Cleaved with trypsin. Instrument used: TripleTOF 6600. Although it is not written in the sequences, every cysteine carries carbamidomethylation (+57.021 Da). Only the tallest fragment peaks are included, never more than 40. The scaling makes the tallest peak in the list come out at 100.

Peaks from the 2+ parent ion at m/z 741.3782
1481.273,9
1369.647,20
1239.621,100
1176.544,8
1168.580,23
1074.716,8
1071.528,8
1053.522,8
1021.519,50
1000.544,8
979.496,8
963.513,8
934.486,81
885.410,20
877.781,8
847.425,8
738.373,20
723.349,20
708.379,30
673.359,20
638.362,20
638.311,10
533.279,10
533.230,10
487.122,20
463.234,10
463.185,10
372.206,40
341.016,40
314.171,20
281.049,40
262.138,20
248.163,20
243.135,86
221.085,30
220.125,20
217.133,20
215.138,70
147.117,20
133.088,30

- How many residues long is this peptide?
  13 residues.

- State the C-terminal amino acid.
  Residue: lysine (K).

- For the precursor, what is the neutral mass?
  1480.742 Da; that is (m/z − 1.00728) times 2.

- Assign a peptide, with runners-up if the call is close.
  - IEAFSPEYLGLDK	99%

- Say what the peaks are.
  262.14	y2
708.38	y6
934.49	y8
1021.52	y9
1168.58	y10
1239.62	y11
243.14	b2
314.17	b3
215.14	a2

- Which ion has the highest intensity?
  You are looking at y11 at m/z 1239.621, which corresponds to the last 11 residues (AFSPEYLGLDK), charge 1+.

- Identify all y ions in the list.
  y2, y6, y8, y9, y10 and y11.